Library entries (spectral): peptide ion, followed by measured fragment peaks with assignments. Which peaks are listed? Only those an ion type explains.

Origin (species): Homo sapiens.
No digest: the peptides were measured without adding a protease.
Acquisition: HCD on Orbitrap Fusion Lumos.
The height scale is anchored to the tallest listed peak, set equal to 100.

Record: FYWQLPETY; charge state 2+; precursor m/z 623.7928
120.08; 52 = immonium F
136.08; 76 = immonium Y
159.09; 29 = immonium W
182.08; 100 = y1
199.11; 15 = PE-CO internal
211.14; 8 = LP internal
227.10; 58 = PE internal
242.15; 8 = QL internal
265.12; 13 = y2-H2O
283.13; 76 = y2
283.14; 52 = a2
310.14; 13 = PET-H2O internal
311.14; 40 = b2
315.14; 61 = WQ internal
328.15; 50 = PET internal
340.19; 11 = LPE internal
350.15; 11 = YW internal
428.23; 16 = WQL internal
478.21; 21 = YWQ internal
491.21; 53 = y4-H2O
497.22; 24 = b3
509.22; 70 = y4
591.29; 15 = YWQL internal
604.30; 10 = y5-H2O
710.37; 17 = a5
738.36; 41 = b5
Assignment confidence: 98%